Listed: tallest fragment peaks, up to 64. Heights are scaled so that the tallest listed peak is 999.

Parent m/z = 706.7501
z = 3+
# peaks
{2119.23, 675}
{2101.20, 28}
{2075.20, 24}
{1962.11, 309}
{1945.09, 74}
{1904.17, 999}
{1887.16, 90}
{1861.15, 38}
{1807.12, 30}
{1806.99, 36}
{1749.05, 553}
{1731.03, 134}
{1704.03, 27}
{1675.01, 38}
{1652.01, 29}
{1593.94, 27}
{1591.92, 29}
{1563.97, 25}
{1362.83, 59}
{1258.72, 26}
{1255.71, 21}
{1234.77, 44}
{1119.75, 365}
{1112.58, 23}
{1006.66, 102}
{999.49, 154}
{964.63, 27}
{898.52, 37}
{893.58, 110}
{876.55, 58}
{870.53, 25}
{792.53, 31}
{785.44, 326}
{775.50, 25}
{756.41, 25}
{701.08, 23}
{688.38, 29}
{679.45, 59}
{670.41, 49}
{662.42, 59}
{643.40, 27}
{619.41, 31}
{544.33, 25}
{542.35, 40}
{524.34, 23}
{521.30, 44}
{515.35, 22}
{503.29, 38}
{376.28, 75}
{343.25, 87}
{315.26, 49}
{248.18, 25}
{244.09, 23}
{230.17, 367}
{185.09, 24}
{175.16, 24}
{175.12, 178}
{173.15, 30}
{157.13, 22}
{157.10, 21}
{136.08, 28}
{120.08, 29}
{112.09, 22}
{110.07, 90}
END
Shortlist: {"(+42.01)-GDPSK(+229.16)QDILTIFK(+229.16)R": "99%"}
Error: +1.6 ppm
Explained intensity: 56%
Bonds covered: 10 of 13
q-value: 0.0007
Protein match: ADP-ribosylation factor GTPase-activating protein 3 (ARFGAP3, Q9NP61)
Location: 2-15
Species: Homo sapiens
Residues the ladder does not order: G1-D2, S4-K5, F12-K13
Fragment matches: 112.09 R-NH3 immonium | 120.08 F immonium | 157.10 int(PS-CO) | 175.12 y1 | 185.09 int(PS) | 230.17 whole tag | 244.09 int(QD) | 515.35 y2-NH3 | 524.34 int(PSK(+229.16)-H2O) | 542.35 int(PSK(+229.16)) | 662.42 y3-NH3 | 670.41 int(PSK(+229.16)Q) | 679.45 y3 | 688.38 int(SK(+229.16)QD) | 701.08 precursor-NH3 3+ | 756.41 b5 | 775.50 y4-NH3 | 785.44 int(PSK(+229.16)QD) | 792.53 y4 | 876.55 y5-NH3 | 893.58 y5 | 898.52 int(PSK(+229.16)QDI) | 999.49 b7 | 1006.66 y6 | 1112.58 b8 | 1119.75 y7 | 1234.77 y8 | 1362.83 y9 | 1807.12 y11 | 1887.16 y12-NH3 | 1904.17 y12

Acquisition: organism=Homo sapiens. Sample details: material: esophageal biopsy; multiplexed: Barrett's esophagus, paired adjacent normal and non-Barrett's control biopsies. The protease here was trypsin. Acquired on Q Exactive HF-X. The peak lists were processed by MaxQuant, which moves fragments of known charge to their 1+ m/z.